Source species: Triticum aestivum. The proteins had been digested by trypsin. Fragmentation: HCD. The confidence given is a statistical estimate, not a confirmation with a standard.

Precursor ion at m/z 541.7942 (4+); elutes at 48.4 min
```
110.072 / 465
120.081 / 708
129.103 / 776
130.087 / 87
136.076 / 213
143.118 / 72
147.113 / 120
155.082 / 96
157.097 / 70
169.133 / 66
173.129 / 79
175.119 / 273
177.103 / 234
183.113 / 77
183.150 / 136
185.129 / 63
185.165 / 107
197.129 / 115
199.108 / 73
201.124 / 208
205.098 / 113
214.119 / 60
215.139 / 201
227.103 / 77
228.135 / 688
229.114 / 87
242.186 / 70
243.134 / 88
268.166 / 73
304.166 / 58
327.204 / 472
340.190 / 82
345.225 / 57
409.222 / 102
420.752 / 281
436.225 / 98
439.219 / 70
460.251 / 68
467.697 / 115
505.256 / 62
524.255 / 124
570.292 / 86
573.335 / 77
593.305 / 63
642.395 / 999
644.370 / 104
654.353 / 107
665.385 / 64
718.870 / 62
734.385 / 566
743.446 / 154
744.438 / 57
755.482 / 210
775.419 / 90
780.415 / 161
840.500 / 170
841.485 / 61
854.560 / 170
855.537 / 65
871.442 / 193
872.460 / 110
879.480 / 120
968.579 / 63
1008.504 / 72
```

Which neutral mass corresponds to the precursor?
Taking the proton mass 1.00728 off the m/z and then multiplying by 4 gives 2163.148 Da.

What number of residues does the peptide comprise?
18 residues.

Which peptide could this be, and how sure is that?
LKFPELESLVHHPIDYAR
Estimated probability: 99%
Alternative assignments: none

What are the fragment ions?
| m/z | ion |
|---|---|
| 175.119 | y1 |
| 409.222 | y3 |
| 524.255 | y4 |
| 734.385 | y6 |
| 871.442 | y7 |
| 436.225 | y7(2+) |
| 1008.504 | y8 |
| 654.353 | y11(2+) |
| 718.870 | y12(2+) |
| 775.419 | y13(2+) |
| 242.186 | b2 |
| 340.190 | internal-PEL |
| 110.072 | imm H |
| 120.081 | imm F |
| 136.076 | imm Y |

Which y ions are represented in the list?
y1, y3, y4, y6, y7, y8, y11, y12 and y13.

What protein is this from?
Nop domain-containing protein (LOC123144048, A0A3B5Z378), residues 154 to 171; the same sequence is also encoded elsewhere (other genes: 4).

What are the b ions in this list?
b2.

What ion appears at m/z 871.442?
The ion observed at m/z 871.442 is y7. It represents the last 7 residues (HPIDYAR), charge 1+.